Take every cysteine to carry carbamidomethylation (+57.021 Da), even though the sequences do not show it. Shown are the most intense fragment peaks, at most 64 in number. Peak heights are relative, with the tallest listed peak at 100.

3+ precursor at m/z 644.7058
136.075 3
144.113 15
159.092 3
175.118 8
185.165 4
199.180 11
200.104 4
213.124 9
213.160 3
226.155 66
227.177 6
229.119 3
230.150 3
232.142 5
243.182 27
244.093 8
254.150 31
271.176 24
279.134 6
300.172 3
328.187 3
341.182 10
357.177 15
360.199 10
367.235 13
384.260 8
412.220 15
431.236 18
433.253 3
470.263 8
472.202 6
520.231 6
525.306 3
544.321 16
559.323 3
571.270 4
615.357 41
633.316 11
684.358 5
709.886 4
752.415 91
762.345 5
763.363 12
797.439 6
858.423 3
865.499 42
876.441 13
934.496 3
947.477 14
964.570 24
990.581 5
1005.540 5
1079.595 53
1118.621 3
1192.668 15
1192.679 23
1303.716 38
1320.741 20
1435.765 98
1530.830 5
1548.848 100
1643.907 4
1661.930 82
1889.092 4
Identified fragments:
| m/z | ion |
|---|---|
| 175.118 | y1 +R |
| 232.142 | y2 +G |
| 360.199 | y3 +Q |
| 431.236 | y4 +A |
| 544.321 | y5 +L |
| 615.357 | y6 +A |
| 752.415 | y7 +H |
| 865.499 | y8 +I |
| 433.253 | y8^2 |
| 964.570 | y9 +V |
| 1079.595 | y10 +D |
| 1192.679 | y11 +L |
| 1320.741 | y12 +Q |
| 1435.765 | y13 +D |
| 1548.848 | y14 +L |
| 1661.930 | y15 +I |
| 271.176 | b2 +K[+43.0058]V |
| 384.260 | b3 +I |
| 1303.716 | y12-17 |
| 1530.830 | y14-18 |
| 254.150 | b2-17 |
| 367.235 | b3-17 |
| 525.306 | b9-18^2 |
| 144.113 | a1 |
| 243.182 | a2 |
| 185.165 | internal-VI-28 |
| 199.180 | internal-IL-28 |
| 200.104 | internal-AQ |
| 213.160 | internal-VI |
| 227.177 | internal-IL |
| 229.119 | internal-LD |
| 244.093 | internal-DQ |
| 328.187 | internal-LDV |
| 357.177 | internal-LDQ |
| 470.263 | internal-ILDQ |
| 472.202 | internal-DQLD |
Candidate sequences:
1. K[+43.0058]VILDQLDVIHALAQGR (confidence 90%)
Mods: carbamylation on K1; Monoisotopic mass: 1931.0952 Da; Mass error: +0.2 ppm; Bonds covered: 15 of 16; Precursor neutral mass: 1931.096 Da; Residues the ladder does not order: K1-V2

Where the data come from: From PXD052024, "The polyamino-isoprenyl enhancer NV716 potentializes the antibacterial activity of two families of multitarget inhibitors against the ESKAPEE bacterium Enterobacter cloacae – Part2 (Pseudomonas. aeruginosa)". Organism of origin: Pseudomonas aeruginosa BWHPSA046. Recorded for this sample: strain: PAO1; material: total cell lysate; extract: streptavidin enrichment of desthiobiotin-clicked proteins. Protease for the digest: trypsin. MS used: Q Exactive Plus. Multiply charged fragments may be listed at their singly charged m/z, since the data were charge-deconvoluted.